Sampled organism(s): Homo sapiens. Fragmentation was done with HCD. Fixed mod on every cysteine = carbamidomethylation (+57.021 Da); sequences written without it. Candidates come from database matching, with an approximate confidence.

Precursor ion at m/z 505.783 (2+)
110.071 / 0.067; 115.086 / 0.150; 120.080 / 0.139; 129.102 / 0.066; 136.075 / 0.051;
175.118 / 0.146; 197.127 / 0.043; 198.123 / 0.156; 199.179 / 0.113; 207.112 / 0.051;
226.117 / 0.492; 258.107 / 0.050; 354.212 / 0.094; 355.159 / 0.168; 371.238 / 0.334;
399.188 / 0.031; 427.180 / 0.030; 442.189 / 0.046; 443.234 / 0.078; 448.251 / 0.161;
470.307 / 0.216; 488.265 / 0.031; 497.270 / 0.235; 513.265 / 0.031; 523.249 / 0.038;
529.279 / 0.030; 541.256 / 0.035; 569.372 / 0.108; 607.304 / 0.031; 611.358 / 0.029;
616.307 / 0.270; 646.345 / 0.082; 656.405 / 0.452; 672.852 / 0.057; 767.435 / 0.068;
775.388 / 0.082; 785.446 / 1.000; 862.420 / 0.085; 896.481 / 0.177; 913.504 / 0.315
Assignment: PQESVVPVR
Probability correct: 0.99
Lower-ranked matches: none
PTMs: none | Monoisotopic mass: 1009.5556 Da | Cleavages seen: 7 of 8 | From protein: Inositol 1,4,5-trisphosphate-gated calcium channel ITPR2 (ITPR2, Q14571) | Organism: Homo sapiens | Residues whose order the peaks leave open: P7-V8
Explained peaks:
110.071 / 0.067 (n/a); 115.086 / 0.150 (n/a); 120.080 / 0.139 (n/a); 129.102 / 0.066 (n/a); 136.075 / 0.051 (n/a);
175.118 / 0.146 (y1+); 197.127 / 0.043 (int(VP)); 198.123 / 0.156 (a2+); 199.179 / 0.113 (n/a); 207.112 / 0.051 (n/a);
226.117 / 0.492 (b2+); 258.107 / 0.050 (int(QE)); 354.212 / 0.094 (y3-NH3+); 355.159 / 0.168 (b3+); 371.238 / 0.334 (y3+);
399.188 / 0.031 (n/a); 427.180 / 0.030 (n/a); 442.189 / 0.046 (b4+); 443.234 / 0.078 (n/a); 448.251 / 0.161 (y8-H2O++);
470.307 / 0.216 (y4+); 488.265 / 0.031 (n/a); 497.270 / 0.235 (prec-NH3++); 513.265 / 0.031 (a5+); 523.249 / 0.038 (b5-H2O+);
529.279 / 0.030 (n/a); 541.256 / 0.035 (b5+); 569.372 / 0.108 (y5+); 607.304 / 0.031 (n/a); 611.358 / 0.029 (n/a);
616.307 / 0.270 (n/a); 646.345 / 0.082 (n/a); 656.405 / 0.452 (y6+); 672.852 / 0.057 (n/a); 767.435 / 0.068 (y7-H2O+);
775.388 / 0.082 (n/a); 785.446 / 1.000 (y7+); 862.420 / 0.085 (n/a); 896.481 / 0.177 (y8-NH3+); 913.504 / 0.315 (y8+)